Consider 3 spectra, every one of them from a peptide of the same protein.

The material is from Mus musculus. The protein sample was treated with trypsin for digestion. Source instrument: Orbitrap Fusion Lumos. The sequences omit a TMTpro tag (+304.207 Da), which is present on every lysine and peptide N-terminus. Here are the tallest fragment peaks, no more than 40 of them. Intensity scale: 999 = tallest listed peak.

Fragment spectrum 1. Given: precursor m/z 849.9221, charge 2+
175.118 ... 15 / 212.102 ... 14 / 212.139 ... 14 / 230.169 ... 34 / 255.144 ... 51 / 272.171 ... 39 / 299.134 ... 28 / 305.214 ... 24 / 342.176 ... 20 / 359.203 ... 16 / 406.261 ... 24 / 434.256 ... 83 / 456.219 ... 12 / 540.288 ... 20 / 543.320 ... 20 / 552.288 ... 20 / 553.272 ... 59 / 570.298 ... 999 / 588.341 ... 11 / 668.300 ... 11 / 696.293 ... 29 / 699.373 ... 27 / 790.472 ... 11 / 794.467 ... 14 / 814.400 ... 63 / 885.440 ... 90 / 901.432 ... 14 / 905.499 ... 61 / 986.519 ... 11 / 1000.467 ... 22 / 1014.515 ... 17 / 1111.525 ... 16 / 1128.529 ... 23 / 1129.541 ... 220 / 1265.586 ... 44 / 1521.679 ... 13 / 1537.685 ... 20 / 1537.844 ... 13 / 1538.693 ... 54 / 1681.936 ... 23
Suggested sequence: EHQDSLDPNSPR - confident
Assignments: 570.30 -> y5, 1129.54 -> b7, 885.44 -> y8, 434.26 -> b1, 814.40 -> b4, 553.27 -> y5-NH3, 255.14 -> y2-NH3, 1265.59 -> y11, 272.17 -> y2, 299.13 -> internal PNS, 699.37 -> b3, 406.26 -> a1, 305.21 -> tag ion, 1128.53 -> y10, 1000.47 -> y9, 342.18 -> y3-NH3, 543.32 -> a2, 552.29 -> y5-H2O, 1014.52 -> b6, 359.20 -> y3, 1111.53 -> b7-H2O, 175.12 -> y1, 901.43 -> b5, 212.10 -> internal PN, 456.22 -> y4-NH3, 668.30 -> y6-NH3, 986.52 -> a6

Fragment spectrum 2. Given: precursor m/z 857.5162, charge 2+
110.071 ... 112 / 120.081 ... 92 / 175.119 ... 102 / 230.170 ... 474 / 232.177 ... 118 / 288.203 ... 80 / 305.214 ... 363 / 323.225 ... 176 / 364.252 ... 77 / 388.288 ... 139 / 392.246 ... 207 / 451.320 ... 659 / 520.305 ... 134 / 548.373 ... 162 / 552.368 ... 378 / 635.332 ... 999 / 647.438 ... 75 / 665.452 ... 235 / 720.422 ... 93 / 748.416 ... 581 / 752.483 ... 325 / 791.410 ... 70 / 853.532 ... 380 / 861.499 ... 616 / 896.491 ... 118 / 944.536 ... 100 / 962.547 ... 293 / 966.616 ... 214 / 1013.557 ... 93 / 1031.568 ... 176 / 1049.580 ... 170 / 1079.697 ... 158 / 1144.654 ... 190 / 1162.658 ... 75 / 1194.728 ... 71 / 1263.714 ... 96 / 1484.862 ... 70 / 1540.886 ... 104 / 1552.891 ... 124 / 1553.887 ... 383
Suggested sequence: SQDLLTSLTK - confident
Assignments: 635.33 -> b3, 451.32 -> y1, 861.50 -> b5, 748.42 -> b4, 853.53 -> y5, 552.37 -> y2, 305.21 -> tag ion, 752.48 -> y4, 962.55 -> b6, 665.45 -> y3, 966.62 -> y6, 392.25 -> b1, 1144.65 -> b8-H2O, 1031.57 -> b7-H2O, 1049.58 -> b7, 1079.70 -> y7, 520.31 -> b2, 944.54 -> b6-H2O, 1263.71 -> b9, 720.42 -> a4, 364.25 -> a1, 647.44 -> y3-H2O, 1162.66 -> b8, 1194.73 -> y8

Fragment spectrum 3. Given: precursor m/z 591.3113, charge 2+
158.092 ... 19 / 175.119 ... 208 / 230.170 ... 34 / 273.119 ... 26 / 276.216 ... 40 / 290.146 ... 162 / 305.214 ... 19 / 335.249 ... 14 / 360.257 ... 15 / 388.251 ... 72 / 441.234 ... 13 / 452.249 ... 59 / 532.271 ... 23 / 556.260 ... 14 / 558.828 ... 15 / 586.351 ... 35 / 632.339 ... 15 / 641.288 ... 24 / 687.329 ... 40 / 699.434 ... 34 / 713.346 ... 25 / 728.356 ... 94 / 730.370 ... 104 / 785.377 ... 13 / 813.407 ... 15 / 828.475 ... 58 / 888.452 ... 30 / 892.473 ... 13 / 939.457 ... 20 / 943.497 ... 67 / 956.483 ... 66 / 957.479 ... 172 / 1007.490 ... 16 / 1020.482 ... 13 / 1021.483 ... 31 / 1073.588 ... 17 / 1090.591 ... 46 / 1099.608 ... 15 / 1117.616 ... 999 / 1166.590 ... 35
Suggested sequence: M[Oxidation]PTLEDR - confident
Assignments: 175.12 -> y1, 290.15 -> y2, 730.37 -> y6, 452.25 -> b1, 828.48 -> b5-CH4SO, 586.35 -> b3-CH4SO, 699.43 -> b4-CH4SO, 273.12 -> y2-NH3, 713.35 -> y6-NH3, 532.27 -> y4, 158.09 -> y1-NH3, 305.21 -> tag ion, 632.34 -> b3-H2O, 556.26 -> internal PTLED, 441.23 -> internal PTLE, 892.47 -> b5

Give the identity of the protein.
Cytochrome P450 2F2 (Cyp2f2, P33267).

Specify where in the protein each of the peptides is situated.
SQDLLTSLTK (48-57), EHQDSLDPNSPR (251-262), MPTLEDR (337-343).

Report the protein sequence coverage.
6%, that is 29 of 491 residues.